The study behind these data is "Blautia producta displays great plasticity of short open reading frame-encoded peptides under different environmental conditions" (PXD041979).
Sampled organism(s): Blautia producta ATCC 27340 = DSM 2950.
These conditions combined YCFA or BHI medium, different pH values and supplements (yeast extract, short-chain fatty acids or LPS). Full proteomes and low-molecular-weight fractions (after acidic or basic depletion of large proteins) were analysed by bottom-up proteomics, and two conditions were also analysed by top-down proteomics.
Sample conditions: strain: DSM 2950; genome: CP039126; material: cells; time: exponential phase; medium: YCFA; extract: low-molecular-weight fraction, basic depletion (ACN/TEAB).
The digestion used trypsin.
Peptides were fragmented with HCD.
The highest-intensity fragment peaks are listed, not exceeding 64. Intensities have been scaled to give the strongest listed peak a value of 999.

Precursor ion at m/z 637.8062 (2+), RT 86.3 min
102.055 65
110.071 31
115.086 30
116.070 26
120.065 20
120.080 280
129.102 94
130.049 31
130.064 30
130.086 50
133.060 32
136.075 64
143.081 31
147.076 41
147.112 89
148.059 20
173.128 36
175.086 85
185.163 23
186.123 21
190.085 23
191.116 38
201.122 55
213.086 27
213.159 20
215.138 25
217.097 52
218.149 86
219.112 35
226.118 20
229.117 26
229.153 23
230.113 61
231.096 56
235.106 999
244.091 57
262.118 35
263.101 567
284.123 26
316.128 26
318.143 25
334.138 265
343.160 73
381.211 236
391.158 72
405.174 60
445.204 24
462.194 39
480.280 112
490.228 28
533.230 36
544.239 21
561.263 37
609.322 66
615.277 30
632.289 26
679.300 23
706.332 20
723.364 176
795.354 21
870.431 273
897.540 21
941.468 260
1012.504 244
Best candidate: DFAAFNEVYAK - 99%
Mods: none | Elemental formula: C60H83N13O18 | Calculated monoisotopic mass: 1273.5979 Da | Protein match: RidA family protein (GXM18_07245, A0ABX6J5C4) | Stretches of unproven order: D1-F2
Peak annotations: a2 235.106 | b2 263.101 | immonium F 120.080 | y7 870.431 | b3 334.138 | y8 941.468 | y9 1012.504 | y3 381.211 | y6 723.364 | y4 480.280 | y1-H2O 129.102 | y1 147.112 | y2 218.149 | int(NEV) 343.160 | int(FNE) 391.158 | y5 609.322 | immonium E 102.055 | immonium Y 136.075 | b4 405.174 | int(NE) 244.091 | y2-NH3 201.122 | y1-NH3 130.086 | int(AFNE) 462.194 | int(FA-CO) 191.116 | int(FA) 219.112 | int(FN) 262.118 | int(AA) 143.081 | int(AA-CO) 115.086 | int(FNEV) 490.228 | int(EV) 229.117 | b3-H2O 316.128 | y6-NH3 706.332